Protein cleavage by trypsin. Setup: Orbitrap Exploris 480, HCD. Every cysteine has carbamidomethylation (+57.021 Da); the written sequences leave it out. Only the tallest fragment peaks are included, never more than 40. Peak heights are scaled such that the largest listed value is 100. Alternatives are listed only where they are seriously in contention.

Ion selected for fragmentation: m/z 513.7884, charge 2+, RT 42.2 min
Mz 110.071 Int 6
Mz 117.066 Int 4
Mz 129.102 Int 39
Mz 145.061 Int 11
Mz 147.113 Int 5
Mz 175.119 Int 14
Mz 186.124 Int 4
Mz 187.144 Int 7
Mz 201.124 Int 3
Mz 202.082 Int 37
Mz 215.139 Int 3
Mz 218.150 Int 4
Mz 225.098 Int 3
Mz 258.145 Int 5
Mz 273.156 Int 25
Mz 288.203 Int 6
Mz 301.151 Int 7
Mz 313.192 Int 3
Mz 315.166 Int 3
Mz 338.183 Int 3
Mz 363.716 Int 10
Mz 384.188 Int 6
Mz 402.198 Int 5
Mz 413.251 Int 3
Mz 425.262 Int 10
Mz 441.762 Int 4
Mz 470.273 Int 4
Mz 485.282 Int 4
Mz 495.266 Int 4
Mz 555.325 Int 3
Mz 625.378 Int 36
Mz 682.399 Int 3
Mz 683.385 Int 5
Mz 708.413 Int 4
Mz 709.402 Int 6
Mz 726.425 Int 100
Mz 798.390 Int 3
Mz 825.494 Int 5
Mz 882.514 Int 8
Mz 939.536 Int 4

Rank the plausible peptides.
* SGGVTISHLR, very high, 99%

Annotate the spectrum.
175.119 is y1, 288.203 is y2, 425.262 is y3, 625.378 is y5, 313.192 is y5++, 726.425 is y6, 363.716 is y6++, 825.494 is y7, 413.251 is y7++, 882.514 is y8, 441.762 is y8++, 939.536 is y9, 470.273 is y9++, 145.061 is b2, 202.082 is b3, 301.151 is b4, 402.198 is b5, 495.266 is y4-NH3, 708.413 is y6-H2O, 709.402 is y6-NH3, 384.188 is b5-H2O, 117.066 is a2, 273.156 is a4, 187.144 is int TI-CO, 201.124 is int VT, 215.139 is int TI, 225.098 is int SH, 258.145 is int GVT, 315.166 is int GGVT, 338.183 is int ISH, 110.071 is immonium H

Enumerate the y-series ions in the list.
y1, y2, y3, y5, y6, y7, y8 and y9.